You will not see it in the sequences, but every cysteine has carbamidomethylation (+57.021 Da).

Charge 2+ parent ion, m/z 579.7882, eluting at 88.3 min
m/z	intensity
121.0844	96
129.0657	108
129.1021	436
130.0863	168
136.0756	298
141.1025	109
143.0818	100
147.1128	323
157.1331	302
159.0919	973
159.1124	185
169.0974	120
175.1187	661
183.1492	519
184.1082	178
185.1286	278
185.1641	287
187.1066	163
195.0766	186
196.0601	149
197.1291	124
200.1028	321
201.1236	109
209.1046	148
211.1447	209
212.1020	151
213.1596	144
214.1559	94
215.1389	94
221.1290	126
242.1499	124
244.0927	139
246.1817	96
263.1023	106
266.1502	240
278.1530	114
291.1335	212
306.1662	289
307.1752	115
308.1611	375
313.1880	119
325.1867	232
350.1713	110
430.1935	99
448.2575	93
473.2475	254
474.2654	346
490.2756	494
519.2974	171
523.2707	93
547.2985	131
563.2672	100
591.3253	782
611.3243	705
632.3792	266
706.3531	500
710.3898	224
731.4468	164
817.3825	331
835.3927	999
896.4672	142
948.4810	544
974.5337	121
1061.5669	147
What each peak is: imm. W 159.09, y1 175.12, b2 263.10, y5 2+ 306.17, y4 474.27, y5 611.32, y6 710.39, y7 896.47
Rank 1: FDWVHAIDR, very high, 99%
PTMs: none
Formula: C54H75N15O14
Intensity explained: 21%
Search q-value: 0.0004
Taxon: Cupriavidus metallidurans
Precursor neutral mass: 1157.562 Da

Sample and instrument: The origin of the sample is Cupriavidus metallidurans CH34. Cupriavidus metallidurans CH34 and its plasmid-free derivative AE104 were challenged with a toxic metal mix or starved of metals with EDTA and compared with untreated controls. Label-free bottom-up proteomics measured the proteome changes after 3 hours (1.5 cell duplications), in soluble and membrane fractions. Sample details: medium: Tris-buffered mineral salt medium with sodium gluconate. Cleavage enzyme: trypsin. Fragment spectra were generated by HCD and measured on Orbitrap Exploris 480.